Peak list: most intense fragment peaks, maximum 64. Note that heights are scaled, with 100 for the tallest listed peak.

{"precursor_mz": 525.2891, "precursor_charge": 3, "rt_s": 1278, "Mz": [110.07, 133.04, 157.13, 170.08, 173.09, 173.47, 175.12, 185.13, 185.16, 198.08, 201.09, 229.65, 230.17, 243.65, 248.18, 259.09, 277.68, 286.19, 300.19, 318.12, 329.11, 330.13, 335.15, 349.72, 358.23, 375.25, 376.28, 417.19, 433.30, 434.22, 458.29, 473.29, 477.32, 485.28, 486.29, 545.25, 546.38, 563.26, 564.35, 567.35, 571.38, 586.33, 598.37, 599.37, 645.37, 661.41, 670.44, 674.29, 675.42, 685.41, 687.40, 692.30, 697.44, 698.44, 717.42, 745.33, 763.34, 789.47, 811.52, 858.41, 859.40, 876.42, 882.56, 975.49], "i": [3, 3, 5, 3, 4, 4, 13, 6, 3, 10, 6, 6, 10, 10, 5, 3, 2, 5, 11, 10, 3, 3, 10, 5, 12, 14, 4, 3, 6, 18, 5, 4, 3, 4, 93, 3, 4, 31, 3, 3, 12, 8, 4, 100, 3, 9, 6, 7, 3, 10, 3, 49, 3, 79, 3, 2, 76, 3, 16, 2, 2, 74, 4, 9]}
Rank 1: (+229.16)-QQLVLAEEVC(+57.02)R (0.99)
Formula: C64[13C]4H117N18[15N]O21S
Theoretical neutral mass: 1572.8497 Da
Bond coverage: 10 of 10
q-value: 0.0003
Species: Chaetomium thermophilum
Order not fixed by the main ion series: none
Ions assigned: b_3 = 599.37, b_2 = 486.29, b_4 = 698.44, y_6 = 763.34, y_7 = 876.42, y_5 = 692.30, y_4 = 563.26, y_3 = 434.22, b_5 = 811.52, y_1 = 175.12, a_3 = 571.38, b_1 = 358.23, y_2-17 = 318.12, y_2 = 335.15, tag ion = 230.17, y_8 = 975.49, y_5-18 = 674.29, int. LA = 185.13, a_4 = 670.44, int. AE = 201.09, a_2 = 458.29, int. LA-28 = 157.13, b_6 = 882.56, int. AE-28 = 173.09, y_4-18 = 545.25, int. AEE = 330.13, y_3-17 = 417.19, imm C(cam) = 133.04, int. EE = 259.09, y_6-18 = 745.33, y_7-18 = 858.41, y_7-17 = 859.40

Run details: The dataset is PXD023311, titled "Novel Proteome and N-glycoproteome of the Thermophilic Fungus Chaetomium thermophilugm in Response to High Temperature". The origin of the sample is Thermochaetoides thermophila. The proteins underwent trypsin digestion. MS instrument: Q Exactive Plus | fragmentation: HCD.